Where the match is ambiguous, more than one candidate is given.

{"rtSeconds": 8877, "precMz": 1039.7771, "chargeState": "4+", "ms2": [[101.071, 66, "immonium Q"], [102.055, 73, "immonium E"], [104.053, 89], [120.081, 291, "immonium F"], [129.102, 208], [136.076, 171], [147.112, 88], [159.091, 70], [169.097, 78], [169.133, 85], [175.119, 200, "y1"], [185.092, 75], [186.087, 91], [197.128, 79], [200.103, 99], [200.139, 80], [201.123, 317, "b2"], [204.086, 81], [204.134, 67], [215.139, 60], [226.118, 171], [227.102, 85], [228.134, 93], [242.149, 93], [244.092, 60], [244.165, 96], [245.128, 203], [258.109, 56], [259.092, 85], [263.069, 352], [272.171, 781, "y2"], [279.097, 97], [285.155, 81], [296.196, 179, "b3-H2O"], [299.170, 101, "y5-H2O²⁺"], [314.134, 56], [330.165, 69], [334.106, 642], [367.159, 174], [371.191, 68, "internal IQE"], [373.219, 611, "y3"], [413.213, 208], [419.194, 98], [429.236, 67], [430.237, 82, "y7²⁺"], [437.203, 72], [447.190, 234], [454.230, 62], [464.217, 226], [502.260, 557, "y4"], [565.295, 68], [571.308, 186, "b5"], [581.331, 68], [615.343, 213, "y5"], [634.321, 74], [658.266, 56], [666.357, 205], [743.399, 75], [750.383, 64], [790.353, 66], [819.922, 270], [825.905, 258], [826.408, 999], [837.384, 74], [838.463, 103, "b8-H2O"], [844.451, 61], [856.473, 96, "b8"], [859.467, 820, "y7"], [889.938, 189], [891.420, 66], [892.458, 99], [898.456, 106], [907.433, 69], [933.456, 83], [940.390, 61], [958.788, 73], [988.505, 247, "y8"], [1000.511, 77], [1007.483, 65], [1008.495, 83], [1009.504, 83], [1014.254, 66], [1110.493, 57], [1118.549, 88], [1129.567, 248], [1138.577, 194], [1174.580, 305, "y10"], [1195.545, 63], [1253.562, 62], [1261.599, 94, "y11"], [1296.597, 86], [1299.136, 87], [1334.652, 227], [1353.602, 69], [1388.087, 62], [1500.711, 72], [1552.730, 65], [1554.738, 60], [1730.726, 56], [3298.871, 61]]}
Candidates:
  VTIQELTAPLLTTAQAKPGETQEEETNSGEEPFIETPR via the M+1 peak (confidence 85%)
Modified residues: none | Chemical formula: C179H288N46O67 | Matched intensity: 35% | Backbone bonds with an ion: 12 of 37 | Residues the ladder does not order: V1-T2, I3-E5, L6-A8, P9-N27, G29-E30, P32-F33

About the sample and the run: Sample organism: Homo sapiens. The digesting enzyme was trypsin. Fragmentation type: HCD.